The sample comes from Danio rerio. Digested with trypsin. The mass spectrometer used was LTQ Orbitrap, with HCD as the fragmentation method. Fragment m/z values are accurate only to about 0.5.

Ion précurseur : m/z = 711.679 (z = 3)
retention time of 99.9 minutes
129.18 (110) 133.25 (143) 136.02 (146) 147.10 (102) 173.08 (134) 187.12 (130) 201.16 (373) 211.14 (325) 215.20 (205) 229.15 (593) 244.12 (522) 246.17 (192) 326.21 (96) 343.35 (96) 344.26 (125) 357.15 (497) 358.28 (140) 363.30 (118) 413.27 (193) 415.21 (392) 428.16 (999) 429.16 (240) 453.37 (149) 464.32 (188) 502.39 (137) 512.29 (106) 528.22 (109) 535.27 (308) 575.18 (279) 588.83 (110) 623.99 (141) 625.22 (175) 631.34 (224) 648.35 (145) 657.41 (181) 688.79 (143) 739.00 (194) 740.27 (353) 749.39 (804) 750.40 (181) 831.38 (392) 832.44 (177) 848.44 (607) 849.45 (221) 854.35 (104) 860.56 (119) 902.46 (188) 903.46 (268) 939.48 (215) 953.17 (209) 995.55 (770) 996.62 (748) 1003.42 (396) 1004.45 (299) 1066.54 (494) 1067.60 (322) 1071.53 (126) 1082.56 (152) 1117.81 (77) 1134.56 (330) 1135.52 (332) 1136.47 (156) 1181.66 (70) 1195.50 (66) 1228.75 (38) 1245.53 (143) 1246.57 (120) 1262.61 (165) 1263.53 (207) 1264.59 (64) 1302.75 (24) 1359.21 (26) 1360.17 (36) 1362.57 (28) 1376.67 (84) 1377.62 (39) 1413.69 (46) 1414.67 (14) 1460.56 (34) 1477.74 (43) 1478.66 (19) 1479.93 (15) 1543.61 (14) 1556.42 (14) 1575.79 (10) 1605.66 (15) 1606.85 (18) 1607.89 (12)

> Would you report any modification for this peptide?
Yep: acetylation on the N-terminus and oxidation on M16.

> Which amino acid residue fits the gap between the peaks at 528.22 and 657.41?
The interval measures 129.19 and matches glutamate (E), residue mass 129.04.

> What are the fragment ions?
{"y1": 147.10, "y3": 413.27, "y5": 631.34, "y7": 831.38, "y8": 902.46, "y9": 1003.42, "y9++": 502.39, "y10": 1134.56, "y11": 1262.61, "y12++": 688.79, "y13++": 739.00, "y17++": 953.17, "b2": 229.15, "b4": 415.21, "b5": 528.22, "b6": 657.41, "b12": 1302.75, "y1-H2O": 129.18, "b2-H2O": 211.14, "a2": 201.16, "y7 M+1": 832.44, "y9 M+1": 1004.45}

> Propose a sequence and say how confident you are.
1) [Acetyl]-VSADLETIQMTASLAM[Oxidation]HEK (prob. 85%)